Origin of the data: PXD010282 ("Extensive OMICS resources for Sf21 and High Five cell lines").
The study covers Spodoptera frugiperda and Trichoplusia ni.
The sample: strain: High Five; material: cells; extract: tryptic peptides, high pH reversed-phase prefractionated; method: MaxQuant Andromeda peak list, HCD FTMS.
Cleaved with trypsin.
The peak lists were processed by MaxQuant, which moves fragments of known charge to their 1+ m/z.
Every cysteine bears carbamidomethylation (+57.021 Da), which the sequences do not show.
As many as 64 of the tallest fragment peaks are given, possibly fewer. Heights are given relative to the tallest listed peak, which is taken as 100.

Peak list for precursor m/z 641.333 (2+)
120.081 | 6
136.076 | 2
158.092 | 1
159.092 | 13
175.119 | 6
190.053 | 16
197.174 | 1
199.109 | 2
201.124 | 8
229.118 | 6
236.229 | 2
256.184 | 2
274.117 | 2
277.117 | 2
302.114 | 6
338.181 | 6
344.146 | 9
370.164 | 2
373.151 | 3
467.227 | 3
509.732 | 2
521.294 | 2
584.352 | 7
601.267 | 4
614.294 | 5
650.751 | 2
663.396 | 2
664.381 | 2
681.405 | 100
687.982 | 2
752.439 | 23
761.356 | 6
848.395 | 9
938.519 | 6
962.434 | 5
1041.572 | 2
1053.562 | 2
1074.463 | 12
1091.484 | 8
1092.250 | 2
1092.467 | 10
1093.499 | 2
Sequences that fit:
#1 DLDWAPPGAAIR	99%
Modified residues: none | Formula: C58H88N16O17 | Share of listed intensity explained: 64% | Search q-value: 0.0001 | Observed mass: 1280.651 Da | Stretches of unproven order: D1-L2, P7-I11
Fragment matches: 175.119 y1; 584.352 y6; 681.405 y7; 752.439 y8; 938.519 y9; 1053.562 y10; 229.118 b2; 344.146 b3; 601.267 b5; 158.092 y1-NH3; 664.381 y7-NH3; 201.124 a2; 274.117 DW-CO internal; 302.114 DW internal; 373.151 DWA internal; 159.092 immonium W